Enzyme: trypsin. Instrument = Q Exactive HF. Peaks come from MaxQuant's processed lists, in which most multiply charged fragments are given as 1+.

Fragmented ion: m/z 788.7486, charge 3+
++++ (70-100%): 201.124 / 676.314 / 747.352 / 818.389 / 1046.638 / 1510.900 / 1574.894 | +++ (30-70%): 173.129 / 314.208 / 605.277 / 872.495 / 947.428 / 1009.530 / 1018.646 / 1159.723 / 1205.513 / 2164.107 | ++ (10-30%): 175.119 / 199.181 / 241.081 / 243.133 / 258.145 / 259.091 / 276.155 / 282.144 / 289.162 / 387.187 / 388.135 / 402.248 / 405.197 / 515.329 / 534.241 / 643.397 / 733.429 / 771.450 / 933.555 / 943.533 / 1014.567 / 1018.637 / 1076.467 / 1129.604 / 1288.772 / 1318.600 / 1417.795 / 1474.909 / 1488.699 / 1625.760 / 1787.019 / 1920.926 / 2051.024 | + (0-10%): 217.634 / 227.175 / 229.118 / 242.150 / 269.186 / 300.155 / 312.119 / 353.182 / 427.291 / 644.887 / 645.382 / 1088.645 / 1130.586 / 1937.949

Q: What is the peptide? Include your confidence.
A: SLLLQIAHGLLEEEAAAAEEEK (99%)

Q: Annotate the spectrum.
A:
276.155: y2
405.197: y3
534.241: y4
605.277: y5
676.314: y6
747.352: y7
818.389: y8
947.428: y9
1076.467: y10
1205.513: y11
1318.600: y12
1488.699: y14
1625.760: y15
1937.949: y18
2051.024: y19
2164.107: y20
201.124: b2
314.208: b3
427.291: b4
933.555: b9
1046.638: b10
1159.723: b11
1288.772: b12
644.887: b12²⁺
1417.795: b13
258.145: y2-H2O
387.187: y3-H2O
1920.926: y18-NH3
1130.586: y21-NH3²⁺
173.129: a2
1018.637: a10
199.181: int. LL-CO
227.175: int. LL
241.081: int. EE-H2O
242.150: int. LQ
243.133: int. LE
259.091: int. EE
388.135: int. EEE
645.382: b12²⁺ 13C

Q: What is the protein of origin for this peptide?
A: Troponin I, skeletal, fast 2b.1 (tnni2b.1, Q567W1), residues 16 to 37.